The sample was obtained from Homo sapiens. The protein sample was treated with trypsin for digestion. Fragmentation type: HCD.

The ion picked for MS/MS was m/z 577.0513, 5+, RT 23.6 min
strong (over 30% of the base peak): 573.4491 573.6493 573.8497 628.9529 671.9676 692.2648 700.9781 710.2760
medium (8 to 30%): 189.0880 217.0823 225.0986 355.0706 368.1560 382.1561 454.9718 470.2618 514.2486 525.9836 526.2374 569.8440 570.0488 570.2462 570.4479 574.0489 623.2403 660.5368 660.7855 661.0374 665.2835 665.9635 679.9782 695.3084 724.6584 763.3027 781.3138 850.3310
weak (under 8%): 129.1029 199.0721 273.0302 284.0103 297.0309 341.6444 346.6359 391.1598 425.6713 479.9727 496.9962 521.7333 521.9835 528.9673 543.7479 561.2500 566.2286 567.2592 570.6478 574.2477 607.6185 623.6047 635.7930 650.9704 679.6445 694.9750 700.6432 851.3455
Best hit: SHPEDGSASEGEKEGNNESHM(+15.99)VSPPEK [good]
Elemental formula: C115H177N35O50S
Precursor error: +3.4 ppm
Explained intensity: 67%
Bonds covered: 9 of 26
Protein match: Coiled-coil domain-containing protein 40 (CCDC40, Q4G0X9)
Organism: Homo sapiens
Neutral mass: 2880.220 Da
Residues whose order the peaks leave open: S1-H2, P3-G6, G11-N16, N17-E18, S19-S23, P24-K27
Fragment assignments:
y4	470.2618
y9++	514.2486
y11++	635.7930
y17+++	628.9529
y18+++	671.9676
y19+++	700.9781
y20+++	724.6584
b2	225.0986
b6	623.2403
b7	710.2760
b8	781.3138
b8++	391.1598
y1-H2O	129.1029
b7-H2O	692.2648
b7-H2O++	346.6359
b8-H2O	763.3027
b8-H2O++	382.1561
b9-H2O	850.3310
b9-H2O++	425.6713
prec-H2O^5	573.4491
prec-NH3^5	573.6493
internal SE-CO	189.0880
internal SE-H2O	199.0721
internal SE	217.0823
prec-NH3^5 M+1	573.8497
prec-NH3^5 M+2	574.0489
prec-NH3^5 M+3	574.2477